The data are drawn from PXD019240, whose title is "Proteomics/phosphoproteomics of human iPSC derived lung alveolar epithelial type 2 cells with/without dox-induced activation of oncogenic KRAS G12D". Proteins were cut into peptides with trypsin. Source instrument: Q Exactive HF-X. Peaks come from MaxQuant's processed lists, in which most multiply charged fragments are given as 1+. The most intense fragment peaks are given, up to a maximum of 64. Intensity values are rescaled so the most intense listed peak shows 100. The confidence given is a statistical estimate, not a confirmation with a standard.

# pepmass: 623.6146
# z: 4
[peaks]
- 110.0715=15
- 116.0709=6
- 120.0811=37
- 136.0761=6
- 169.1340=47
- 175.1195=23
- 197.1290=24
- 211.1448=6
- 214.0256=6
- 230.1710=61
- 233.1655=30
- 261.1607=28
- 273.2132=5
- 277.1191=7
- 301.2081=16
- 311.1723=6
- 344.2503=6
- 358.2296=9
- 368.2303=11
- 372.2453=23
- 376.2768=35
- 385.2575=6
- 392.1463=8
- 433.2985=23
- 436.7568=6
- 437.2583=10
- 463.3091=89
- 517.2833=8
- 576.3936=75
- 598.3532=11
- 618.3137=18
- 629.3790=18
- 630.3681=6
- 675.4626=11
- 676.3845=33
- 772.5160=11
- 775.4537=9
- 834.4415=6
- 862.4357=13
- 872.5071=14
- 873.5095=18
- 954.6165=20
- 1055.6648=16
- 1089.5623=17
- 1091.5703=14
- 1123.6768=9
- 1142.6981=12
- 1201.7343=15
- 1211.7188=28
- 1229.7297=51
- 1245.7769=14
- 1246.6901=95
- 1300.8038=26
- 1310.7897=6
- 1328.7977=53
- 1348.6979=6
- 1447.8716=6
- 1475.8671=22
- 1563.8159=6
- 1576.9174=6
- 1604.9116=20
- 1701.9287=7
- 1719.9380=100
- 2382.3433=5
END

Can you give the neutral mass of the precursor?
The calculation (m/z − 1.00728) × 4 returns 2490.429 Da.

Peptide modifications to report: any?
Yes, list a TMT 6/10/11-plex tag on the N-terminus, a TMT 6/10/11-plex tag on K6 and a TMT 6/10/11-plex tag on K18.

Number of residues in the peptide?
Its length is 18 residues.

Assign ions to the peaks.
| m/z | ion |
|---|---|
| 376.28 | y1 |
| 463.31 | y2 |
| 576.39 | y3 |
| 675.46 | y4 |
| 772.52 | y5 |
| 301.21 | b1 |
| 372.25 | b2 |
| 954.62 | b6 |
| 1055.66 | b7 |
| 1142.70 | b8 |
| 1229.73 | b9 |
| 1328.80 | b10 |
| 1475.87 | b11 |
| 1604.91 | b12 |
| 1719.94 | b13 |
| 1211.72 | b9-H2O |
| 1310.79 | b10-H2O |
| 1701.93 | b13-H2O |
| 273.21 | a1 |
| 344.25 | a2 |
| 1201.73 | a9 |
| 1300.80 | a10 |
| 1447.87 | a11 |
| 1576.92 | a12 |
| 169.13 | internal PV-CO |
| 197.13 | internal PV |
| 277.12 | internal FE |
| 392.15 | internal FED |
| 120.08 | imm(F) |
| 230.17 | intact tag |

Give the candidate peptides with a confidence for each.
{"(tmt)-AAPAGK(tmt)TSSVFEDPVISK(tmt)": 0.99}

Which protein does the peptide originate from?
Small ribosomal subunit protein uS7m (MRPS7, Q9Y2R9), residues 76 to 93.

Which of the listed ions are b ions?
b1, b2, b6, b7, b8, b9, b10, b11, b12 and b13.